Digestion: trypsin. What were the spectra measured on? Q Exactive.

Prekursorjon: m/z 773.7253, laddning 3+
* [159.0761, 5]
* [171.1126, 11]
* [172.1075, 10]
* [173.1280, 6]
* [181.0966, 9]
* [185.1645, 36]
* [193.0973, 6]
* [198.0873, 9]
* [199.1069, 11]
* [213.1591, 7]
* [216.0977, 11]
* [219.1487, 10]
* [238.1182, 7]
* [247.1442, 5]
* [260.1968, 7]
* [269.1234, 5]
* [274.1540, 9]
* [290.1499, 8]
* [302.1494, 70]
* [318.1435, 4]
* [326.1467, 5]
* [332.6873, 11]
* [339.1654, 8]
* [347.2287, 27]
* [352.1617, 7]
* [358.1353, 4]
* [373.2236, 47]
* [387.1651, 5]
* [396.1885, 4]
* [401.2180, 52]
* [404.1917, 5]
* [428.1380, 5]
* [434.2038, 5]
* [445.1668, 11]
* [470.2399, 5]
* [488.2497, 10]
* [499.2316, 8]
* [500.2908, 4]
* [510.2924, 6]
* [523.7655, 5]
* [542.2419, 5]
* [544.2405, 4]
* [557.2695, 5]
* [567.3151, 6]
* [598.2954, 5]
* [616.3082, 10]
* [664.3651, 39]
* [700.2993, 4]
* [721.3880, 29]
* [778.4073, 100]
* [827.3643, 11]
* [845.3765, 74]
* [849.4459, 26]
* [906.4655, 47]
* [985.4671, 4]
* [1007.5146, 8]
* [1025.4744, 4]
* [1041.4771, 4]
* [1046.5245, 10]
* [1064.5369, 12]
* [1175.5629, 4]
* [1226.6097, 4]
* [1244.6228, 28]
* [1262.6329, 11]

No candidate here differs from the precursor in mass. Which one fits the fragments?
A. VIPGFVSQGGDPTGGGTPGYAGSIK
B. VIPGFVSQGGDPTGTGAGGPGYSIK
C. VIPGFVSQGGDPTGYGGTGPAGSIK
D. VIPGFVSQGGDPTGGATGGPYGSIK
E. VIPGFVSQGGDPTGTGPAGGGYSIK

Best fit: B

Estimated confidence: 99%
Labelled peaks: {"159.0761": "int TG", "171.1126": "int PT-CO", "181.0966": "int PT-H2O", "185.1645": "a_2", "198.0873": "int SQ-H2O", "199.1069": "int PT", "213.1591": "b_2", "216.0977": "int SQ", "219.1487": "int FV-CO", "247.1442": "int FV", "260.1968": "y_2", "269.1234": "int GGPG", "302.1494": "int PGF", "318.1435": "int PGY", "332.6873": "y_6++", "347.2287": "y_3", "358.1353": "int QGGD", "401.2180": "int PGFV", "488.2497": "int PGFVS", "510.2924": "y_4", "523.7655": "y_12-H2O++", "567.3151": "y_5", "616.3082": "int PGFVSQ", "664.3651": "y_6", "721.3880": "y_7", "778.4073": "y_8", "849.4459": "y_9", "906.4655": "y_10", "1007.5146": "y_11", "1046.5245": "y_12-H2O", "1064.5369": "y_12", "1244.6228": "y_14-H2O", "1262.6329": "y_14"}